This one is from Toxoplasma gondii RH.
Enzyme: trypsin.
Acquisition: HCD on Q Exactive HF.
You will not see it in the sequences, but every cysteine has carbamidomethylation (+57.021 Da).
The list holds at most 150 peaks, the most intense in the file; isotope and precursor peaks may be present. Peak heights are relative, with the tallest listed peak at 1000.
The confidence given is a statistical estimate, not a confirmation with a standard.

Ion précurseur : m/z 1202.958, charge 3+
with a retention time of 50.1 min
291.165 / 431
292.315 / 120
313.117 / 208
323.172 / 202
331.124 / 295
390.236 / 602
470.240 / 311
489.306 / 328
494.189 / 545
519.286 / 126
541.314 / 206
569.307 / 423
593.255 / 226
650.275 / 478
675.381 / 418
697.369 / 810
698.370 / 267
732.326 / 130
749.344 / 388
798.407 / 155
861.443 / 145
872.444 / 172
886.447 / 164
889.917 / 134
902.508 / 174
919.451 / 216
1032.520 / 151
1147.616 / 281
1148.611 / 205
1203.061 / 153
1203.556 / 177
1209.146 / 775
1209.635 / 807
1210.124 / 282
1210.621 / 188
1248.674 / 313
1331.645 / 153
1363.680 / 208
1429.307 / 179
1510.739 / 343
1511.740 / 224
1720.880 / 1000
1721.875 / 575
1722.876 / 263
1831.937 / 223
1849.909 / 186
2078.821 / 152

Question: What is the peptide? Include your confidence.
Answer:
* DSQYVGVIGIGTPPQFVQPIFDTGSTNLWVVGSK (0.99)

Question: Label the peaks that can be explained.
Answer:
* 1720.880 = y16
* 697.369 = int PPQFVQ
* 1209.146 = y22(2+)
* 390.236 = y4
* 1721.875 = y16+i
* 494.189 = b4
* 650.275 = b6
* 291.165 = y3
* 569.307 = int PPQFV
* 675.381 = y6
* 749.344 = b7
* 1510.739 = y14
* 489.306 = y5
* 1248.674 = y12
* 470.240 = int PPQF
* 331.124 = b3
* 1147.616 = y11
* 698.370 = int PPQFVQ+i
* 1722.876 = y16+2i
* 593.255 = b5
* 1511.740 = y14+i
* 1831.937 = y17-NH3
* 919.451 = b9
* 313.117 = b3-H2O
* 1363.680 = y13
* 1148.611 = y11+i
* 323.172 = int PPQ
* 902.508 = y8
* 1032.520 = b10
* 732.326 = b7-NH3

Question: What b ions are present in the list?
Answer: b3, b4, b5, b6, b7, b9 and b10.

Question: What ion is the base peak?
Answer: The signal at m/z 1720.880 is annotated y16: the last 16 residues (PIFDTGSTNLWVVGSK), charge 1+.

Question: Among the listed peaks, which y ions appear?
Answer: y3, y4, y5, y6, y8, y11, y12, y13, y14, y16 and y22.

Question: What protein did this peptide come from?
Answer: Aspartic protease 3 (ASP3, Q6J6C2), residues 278 to 311.